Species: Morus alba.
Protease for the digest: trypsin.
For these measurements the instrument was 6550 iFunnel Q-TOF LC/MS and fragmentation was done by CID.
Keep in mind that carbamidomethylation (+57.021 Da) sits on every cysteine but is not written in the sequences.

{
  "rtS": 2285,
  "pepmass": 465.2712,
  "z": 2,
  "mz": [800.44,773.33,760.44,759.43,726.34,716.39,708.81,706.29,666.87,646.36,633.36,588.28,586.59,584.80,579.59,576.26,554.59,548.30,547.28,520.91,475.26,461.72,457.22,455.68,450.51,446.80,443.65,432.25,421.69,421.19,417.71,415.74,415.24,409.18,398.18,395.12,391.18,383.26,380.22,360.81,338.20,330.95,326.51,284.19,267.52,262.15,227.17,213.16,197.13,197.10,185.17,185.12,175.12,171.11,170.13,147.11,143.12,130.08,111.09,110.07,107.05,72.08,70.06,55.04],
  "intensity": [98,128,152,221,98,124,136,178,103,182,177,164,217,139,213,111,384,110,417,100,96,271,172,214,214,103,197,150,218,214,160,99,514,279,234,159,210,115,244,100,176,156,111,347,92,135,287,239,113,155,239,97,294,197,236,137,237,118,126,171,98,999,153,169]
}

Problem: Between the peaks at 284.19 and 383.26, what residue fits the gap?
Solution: Taking the difference yields 99.07, in agreement with valine (V), residue mass 99.07.

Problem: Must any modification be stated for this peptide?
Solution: Modifications to report: none.

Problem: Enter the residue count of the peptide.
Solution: It contains 9 residues.

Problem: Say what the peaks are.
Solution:
175.12	y1 +R
262.15	y2 +S
432.25	y4 +GI
547.28	y5 +D
646.36	y6 +V
759.43	y7 +L
380.22	y7^2+
171.11	b2 +AV
284.19	b3 +L
383.26	b4 +V
143.12	a2
72.08	Imm-V

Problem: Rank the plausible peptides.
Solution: AVLVDGISR, 90%

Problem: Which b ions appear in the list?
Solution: b2, b3 and b4.

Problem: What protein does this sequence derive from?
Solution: CYTH domain-containing protein (L484_023686, W9S2W6, Morus notabilis), residues 70 to 78.

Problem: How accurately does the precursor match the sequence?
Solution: The theoretical m/z is 465.2744, which gives an error of -6.8 ppm.